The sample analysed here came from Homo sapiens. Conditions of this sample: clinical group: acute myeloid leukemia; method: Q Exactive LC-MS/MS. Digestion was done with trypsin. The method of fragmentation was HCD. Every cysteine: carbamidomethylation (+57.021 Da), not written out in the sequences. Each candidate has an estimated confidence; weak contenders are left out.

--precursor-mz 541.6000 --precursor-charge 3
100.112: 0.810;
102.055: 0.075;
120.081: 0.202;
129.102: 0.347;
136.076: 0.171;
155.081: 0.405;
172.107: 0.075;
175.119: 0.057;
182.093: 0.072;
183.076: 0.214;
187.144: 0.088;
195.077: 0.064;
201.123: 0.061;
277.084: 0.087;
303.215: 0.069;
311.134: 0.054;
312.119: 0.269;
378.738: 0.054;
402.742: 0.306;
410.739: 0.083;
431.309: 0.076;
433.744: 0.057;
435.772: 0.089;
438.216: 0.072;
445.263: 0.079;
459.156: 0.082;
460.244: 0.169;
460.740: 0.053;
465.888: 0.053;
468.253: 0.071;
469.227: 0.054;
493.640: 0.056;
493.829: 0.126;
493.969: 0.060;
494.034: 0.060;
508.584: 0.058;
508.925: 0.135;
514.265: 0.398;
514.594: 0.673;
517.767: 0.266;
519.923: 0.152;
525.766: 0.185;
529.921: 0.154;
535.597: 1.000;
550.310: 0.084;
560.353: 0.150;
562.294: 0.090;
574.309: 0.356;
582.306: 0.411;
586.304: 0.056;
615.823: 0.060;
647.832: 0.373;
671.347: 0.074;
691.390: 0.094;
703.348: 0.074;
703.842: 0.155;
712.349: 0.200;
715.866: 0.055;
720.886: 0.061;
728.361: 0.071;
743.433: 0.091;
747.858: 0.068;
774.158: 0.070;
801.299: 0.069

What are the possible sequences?
QAEM(ox)LDDLMEKRK (confidence 85%); QAEMLDDLM(ox)EKRK (confidence 15%)
The peaks do not settle the modification site.

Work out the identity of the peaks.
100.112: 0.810 [n/a];
102.055: 0.075 [imm(E)];
120.081: 0.202 [n/a];
129.102: 0.347 [y1-H2O];
136.076: 0.171 [n/a];
155.081: 0.405 [n/a];
172.107: 0.075 [a2];
175.119: 0.057 [n/a];
182.093: 0.072 [b2-H2O];
183.076: 0.214 [b2-NH3];
187.144: 0.088 [n/a];
195.077: 0.064 [n/a];
201.123: 0.061 [n/a];
277.084: 0.087 [n/a];
303.215: 0.069 [y2];
311.134: 0.054 [b3-H2O];
312.119: 0.269 [b3-NH3];
378.738: 0.054 [n/a];
402.742: 0.306 [y6^2];
410.739: 0.083 [n/a];
431.309: 0.076 [y3];
433.744: 0.057 [n/a];
435.772: 0.089 [n/a];
438.216: 0.072 [n/a];
445.263: 0.079 [n/a];
459.156: 0.082 [b4-NH3];
460.244: 0.169 [n/a];
460.740: 0.053 [n/a];
465.888: 0.053 [n/a];
468.253: 0.071 [n/a];
469.227: 0.054 [n/a];
493.640: 0.056 [n/a];
493.829: 0.126 [n/a];
493.969: 0.060 [n/a];
494.034: 0.060 [n/a];
508.584: 0.058 [n/a];
508.925: 0.135 [n/a];
514.265: 0.398 [n/a];
514.594: 0.673 [n/a];
517.767: 0.266 [y8^2];
519.923: 0.152 [n/a];
525.766: 0.185 [n/a];
529.921: 0.154 [n/a];
535.597: 1.000 [precursor-H2O^3];
550.310: 0.084 [n/a];
560.353: 0.150 [y4];
562.294: 0.090 [n/a];
574.309: 0.356 [y9^2];
582.306: 0.411 [n/a];
586.304: 0.056 [n/a];
615.823: 0.060 [n/a];
647.832: 0.373 [y10^2];
671.347: 0.074 [n/a];
691.390: 0.094 [y5];
703.348: 0.074 [y11-H2O^2];
703.842: 0.155 [y11-NH3^2];
712.349: 0.200 [y11^2];
715.866: 0.055 [y12-CH4SO^2];
720.886: 0.061 [n/a];
728.361: 0.071 [n/a];
743.433: 0.091 [n/a];
747.858: 0.068 [y12^2];
774.158: 0.070 [n/a];
801.299: 0.069 [b7-H2O]

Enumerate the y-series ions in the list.
y2, y3, y4, y5, y6, y8, y9, y10, y11 and y12.

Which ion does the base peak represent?
The signal at m/z 535.597 corresponds to precursor-H2O^3, namely the whole peptide after loss of water.